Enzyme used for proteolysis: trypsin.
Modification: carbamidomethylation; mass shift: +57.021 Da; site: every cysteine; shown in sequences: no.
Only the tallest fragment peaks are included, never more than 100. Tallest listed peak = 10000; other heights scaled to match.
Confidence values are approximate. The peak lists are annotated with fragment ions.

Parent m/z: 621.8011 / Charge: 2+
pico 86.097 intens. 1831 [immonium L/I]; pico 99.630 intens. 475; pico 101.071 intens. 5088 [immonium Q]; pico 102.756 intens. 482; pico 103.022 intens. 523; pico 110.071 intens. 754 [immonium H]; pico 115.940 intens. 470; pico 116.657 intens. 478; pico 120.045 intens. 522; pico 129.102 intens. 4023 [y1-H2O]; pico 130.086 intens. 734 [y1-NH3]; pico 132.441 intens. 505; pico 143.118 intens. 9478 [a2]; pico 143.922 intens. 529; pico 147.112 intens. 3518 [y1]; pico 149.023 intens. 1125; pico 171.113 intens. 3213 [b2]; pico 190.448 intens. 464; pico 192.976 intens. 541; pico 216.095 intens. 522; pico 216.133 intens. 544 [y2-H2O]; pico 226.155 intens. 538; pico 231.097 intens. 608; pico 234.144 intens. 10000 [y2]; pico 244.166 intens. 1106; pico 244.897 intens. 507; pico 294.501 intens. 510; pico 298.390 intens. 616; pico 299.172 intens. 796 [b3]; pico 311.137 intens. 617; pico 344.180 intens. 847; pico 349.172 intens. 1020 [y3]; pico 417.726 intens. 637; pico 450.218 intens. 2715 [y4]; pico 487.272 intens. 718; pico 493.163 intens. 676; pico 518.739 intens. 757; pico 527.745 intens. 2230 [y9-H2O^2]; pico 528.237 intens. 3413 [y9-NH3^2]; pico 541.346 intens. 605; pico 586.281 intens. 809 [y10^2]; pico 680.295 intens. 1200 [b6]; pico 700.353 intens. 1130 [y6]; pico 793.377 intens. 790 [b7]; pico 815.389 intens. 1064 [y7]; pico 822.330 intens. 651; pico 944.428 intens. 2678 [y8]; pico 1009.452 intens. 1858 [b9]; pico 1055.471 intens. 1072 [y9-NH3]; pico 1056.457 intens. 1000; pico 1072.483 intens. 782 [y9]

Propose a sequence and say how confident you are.
AVQEDHITDSK [confident]

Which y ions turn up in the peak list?
y1, y2, y3, y4, y6, y7, y8, y9 and y10.

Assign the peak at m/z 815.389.
The identity of the m/z 815.389 peak is y7: the last 7 residues (DHITDSK), charge 1+.

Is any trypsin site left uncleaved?
No site was missed.

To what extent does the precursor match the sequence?
m/z calculated: 621.8017. Resulting error: -0.9 ppm.